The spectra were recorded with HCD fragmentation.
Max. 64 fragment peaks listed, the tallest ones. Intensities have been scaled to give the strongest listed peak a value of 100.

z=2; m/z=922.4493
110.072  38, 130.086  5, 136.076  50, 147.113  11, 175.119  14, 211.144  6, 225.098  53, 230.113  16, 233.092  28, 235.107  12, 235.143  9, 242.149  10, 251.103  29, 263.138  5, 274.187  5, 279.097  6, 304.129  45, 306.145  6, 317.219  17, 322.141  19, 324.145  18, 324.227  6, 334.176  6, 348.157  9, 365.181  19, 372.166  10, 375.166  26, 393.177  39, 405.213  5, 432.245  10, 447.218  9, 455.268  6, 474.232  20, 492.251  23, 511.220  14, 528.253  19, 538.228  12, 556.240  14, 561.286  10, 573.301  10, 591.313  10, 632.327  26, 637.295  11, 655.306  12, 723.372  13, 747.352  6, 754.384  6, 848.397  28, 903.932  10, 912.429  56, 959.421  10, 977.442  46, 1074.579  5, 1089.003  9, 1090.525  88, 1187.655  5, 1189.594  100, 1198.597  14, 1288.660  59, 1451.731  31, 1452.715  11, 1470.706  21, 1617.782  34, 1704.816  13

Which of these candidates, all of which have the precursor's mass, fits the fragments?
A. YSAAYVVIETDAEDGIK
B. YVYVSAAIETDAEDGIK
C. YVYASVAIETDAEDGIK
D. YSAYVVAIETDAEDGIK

A, YSAAYVVIETDAEDGIK.

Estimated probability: 99%
Labelled peaks:
130.09: y_1-NH3
136.08: imm(Y)
147.11: y_1
230.11: internal SAA
233.09: b_2-H2O
235.11: internal AY
235.14: internal YV-CO
251.10: b_2
263.14: internal YV
304.13: b_3-H2O
306.15: internal AAY
317.22: y_3
322.14: b_3
334.18: internal AYV
365.18: a_4
375.17: b_4-H2O
393.18: b_4
405.21: internal AAYV
432.25: y_4
538.23: b_5-H2O
556.24: b_5
561.29: y_5
632.33: y_6
637.30: b_6-H2O
655.31: b_6
747.35: y_7
754.38: b_7
848.40: y_8
977.44: y_9
1090.53: y_10
1189.59: y_11
1288.66: y_12
1451.73: y_13